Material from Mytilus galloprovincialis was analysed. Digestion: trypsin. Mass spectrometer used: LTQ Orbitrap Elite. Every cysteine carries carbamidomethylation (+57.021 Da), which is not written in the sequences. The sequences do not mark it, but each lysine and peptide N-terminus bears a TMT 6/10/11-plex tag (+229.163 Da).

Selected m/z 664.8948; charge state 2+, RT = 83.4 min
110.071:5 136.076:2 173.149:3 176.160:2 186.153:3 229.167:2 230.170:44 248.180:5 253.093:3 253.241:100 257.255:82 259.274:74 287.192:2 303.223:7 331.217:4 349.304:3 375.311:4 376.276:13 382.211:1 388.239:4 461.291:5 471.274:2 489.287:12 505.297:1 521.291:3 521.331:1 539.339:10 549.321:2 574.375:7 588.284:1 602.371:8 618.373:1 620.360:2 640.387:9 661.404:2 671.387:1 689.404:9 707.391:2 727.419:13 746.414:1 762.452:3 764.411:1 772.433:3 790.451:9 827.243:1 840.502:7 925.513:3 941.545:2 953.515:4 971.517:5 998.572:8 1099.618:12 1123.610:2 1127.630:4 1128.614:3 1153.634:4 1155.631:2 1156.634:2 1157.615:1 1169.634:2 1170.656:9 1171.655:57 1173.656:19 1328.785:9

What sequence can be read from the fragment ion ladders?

The neutral mass is 1327.775 Da for the 2+ precursor at m/z 664.8948.

y ions: C-terminus first, starting mass water plus a proton (19.018):
y1 376.276: +357.258 = K(+229.16)
y2 539.339: +163.063 = Y
y3 640.387: +101.048 = T
y4 727.419: +87.032 = S
y5 840.502: +113.083 = L/I
y6 941.545: +101.043 = T
y7 998.572: +57.027 = G
From the final y ion to the whole peptide (MH+): 330.21 = T with the terminal +229.16

The b ladder begins at 1.007 (a proton) and is read from the N-terminus:
b1 331.217: +330.210 = T with the terminal +229.16
b2 388.239: +57.022 = G
b3 489.287: +101.048 = T
b4 602.371: +113.084 = L/I
b5 689.404: +87.033 = S
b6 790.451: +101.047 = T
b7 953.515: +163.064 = Y
Subtract the last b ion from the whole peptide (MH+, less water): 357.26 = K(+229.16)

Peptide match TGTLSTYK; calc. mass 1327.775 Da. The steps do not tell L from I, so the letters chosen there are not shown by the ladders.

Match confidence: 0.99
Labelled peaks:
y1	376.276
y2	539.339
y3	640.387
y4	727.419
y5	840.502
y6	941.545
y6++	471.274
y7	998.572
b1	331.217
b2	388.239
b3	489.287
b4	602.371
b5	689.404
b6	790.451
b7	953.515
y2-H2O	521.331
b5-H2O	671.387
b6-H2O	772.433
a1	303.223
a3	461.291
a4	574.375
a5	661.404
a6	762.452
a7	925.513
prec	1328.785
imm. Y	136.076
whole tag	230.170